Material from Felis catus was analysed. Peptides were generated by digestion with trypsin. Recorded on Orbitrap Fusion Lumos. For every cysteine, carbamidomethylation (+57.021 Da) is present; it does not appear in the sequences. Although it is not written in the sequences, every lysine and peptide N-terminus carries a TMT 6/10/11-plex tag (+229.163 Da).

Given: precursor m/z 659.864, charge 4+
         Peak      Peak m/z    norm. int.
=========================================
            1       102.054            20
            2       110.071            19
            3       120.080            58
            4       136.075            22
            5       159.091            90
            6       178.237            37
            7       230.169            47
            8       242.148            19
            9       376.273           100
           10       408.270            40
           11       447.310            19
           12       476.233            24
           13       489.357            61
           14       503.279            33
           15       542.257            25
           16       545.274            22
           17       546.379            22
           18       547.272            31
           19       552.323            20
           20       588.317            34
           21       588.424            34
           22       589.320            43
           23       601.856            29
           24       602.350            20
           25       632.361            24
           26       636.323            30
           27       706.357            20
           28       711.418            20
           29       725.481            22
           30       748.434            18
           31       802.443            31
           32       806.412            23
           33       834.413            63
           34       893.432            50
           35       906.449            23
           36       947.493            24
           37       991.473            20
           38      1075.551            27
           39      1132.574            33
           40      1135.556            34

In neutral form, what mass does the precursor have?
M = (m/z − 1.00728) × 4 = 2635.427 Da.

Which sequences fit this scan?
{"LCFQDLEWLVSYQHVLK": "99%"}

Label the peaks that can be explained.
imm E = 102.054; imm H = 110.071; imm F = 120.080; imm Y = 136.075; imm W = 159.091; whole tag = 230.169; y1 = 376.273; y2 = 489.357; b2 = 503.279; y7²⁺ = 552.323; y3 = 588.424; y8²⁺ = 601.856; y4 = 725.481; b5 = 893.432; b7 = 1135.556

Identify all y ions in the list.
y1, y2, y3, y4, y7 and y8.